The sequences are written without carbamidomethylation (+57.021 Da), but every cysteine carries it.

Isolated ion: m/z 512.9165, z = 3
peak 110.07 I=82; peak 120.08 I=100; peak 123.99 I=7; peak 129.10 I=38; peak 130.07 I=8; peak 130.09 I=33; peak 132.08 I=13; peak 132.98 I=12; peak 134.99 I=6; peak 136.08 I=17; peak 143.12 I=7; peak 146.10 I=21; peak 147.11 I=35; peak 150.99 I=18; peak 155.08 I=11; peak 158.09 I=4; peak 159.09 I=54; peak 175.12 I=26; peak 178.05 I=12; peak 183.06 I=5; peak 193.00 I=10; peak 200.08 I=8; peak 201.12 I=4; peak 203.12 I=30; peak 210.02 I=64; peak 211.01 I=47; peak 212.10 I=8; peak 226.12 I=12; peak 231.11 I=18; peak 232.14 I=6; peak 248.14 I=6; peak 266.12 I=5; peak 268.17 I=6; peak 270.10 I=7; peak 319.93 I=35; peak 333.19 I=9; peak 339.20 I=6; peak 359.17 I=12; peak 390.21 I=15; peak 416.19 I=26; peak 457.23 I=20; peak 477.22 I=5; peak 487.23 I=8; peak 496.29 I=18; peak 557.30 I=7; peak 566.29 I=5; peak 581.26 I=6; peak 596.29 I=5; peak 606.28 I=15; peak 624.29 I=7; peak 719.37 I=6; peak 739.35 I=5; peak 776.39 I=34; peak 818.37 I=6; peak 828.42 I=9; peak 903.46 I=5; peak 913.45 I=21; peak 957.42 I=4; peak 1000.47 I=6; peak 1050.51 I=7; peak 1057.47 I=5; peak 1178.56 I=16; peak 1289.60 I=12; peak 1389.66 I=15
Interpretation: [+26.0157]-FGQGAHHGLSEGWK (90%)
Calculated mass: 1535.7270 Da
Error: +0.5 ppm
Matched intensity: 59%
Source protein: Suprabasin (SBSN, Q6UWP8)
Measured neutral mass: 1535.728 Da
Fragment assignments:
120.08,F immonium
110.07,H immonium
159.09,W immonium
129.10,y1-H2O
147.11,y1
776.39,y7
130.09,y1-NH3
203.12,a2
416.19,b4
146.10,a1
913.45,y8
457.23,y8++
231.11,b2
1178.56,y11
390.21,y3
606.28,y5
359.17,b3
1289.60,y12-NH3
333.19,y2
487.23,b5
624.29,b6
1050.51,y9
1000.47,b10-H2O
719.37,y6
818.37,b8
266.12,internal GAH
596.29,a6
201.12,internal LS

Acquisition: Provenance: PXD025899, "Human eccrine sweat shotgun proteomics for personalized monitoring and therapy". Source organism: Homo sapiens. The peptides come from proteins digested with trypsin. The instrument was Q Exactive Plus. Fragment peaks have been charge-reduced to 1+ wherever their charge could be determined.